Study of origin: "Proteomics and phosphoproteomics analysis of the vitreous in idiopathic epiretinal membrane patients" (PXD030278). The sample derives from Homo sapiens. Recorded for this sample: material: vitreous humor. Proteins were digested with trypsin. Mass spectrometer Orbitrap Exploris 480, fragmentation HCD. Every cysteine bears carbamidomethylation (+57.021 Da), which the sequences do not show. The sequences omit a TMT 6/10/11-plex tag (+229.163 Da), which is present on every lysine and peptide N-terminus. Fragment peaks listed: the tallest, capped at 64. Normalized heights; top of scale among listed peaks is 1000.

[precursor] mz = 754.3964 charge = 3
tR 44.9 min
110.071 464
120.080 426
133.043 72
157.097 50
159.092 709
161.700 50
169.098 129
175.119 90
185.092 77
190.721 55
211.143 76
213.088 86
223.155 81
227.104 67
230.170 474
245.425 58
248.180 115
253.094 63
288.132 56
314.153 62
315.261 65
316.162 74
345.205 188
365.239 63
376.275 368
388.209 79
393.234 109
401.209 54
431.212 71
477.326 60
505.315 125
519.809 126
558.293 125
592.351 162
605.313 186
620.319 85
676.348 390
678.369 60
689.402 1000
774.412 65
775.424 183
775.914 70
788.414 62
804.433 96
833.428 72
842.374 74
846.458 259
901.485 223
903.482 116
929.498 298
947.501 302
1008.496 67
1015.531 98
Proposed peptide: YPDAVATWLNPDPSQ[+0.9840]K
Reliability: confident
Monoisotopic mass: 2260.1781 Da
Mass error: -4.8 ppm
Matched intensity: 64%
Cleavages seen: 13 of 15
Source protein: Osteopontin (SPP1, P10451)
Residues: 36-51
Species: Homo sapiens
Precursor neutral mass: 2260.167 Da
Residues the ladder does not order: P2-D3, W8-L9
Identified fragments: 157.097 PS-28 internal | 159.092 imm W | 185.092 PS internal | 213.088 PD internal | 230.170 intact tag | 288.132 TW internal | 345.205 y4^2 | 365.239 a1 | 376.275 y1 | 393.234 b1 | 505.315 y2 | 592.351 y3 | 605.313 b3 | 676.348 b4 | 689.402 y4 | 775.424 b5 | 804.433 y5 | 846.458 b6 | 901.485 y6 | 929.498 b7-18 | 947.501 b7 | 1015.531 y7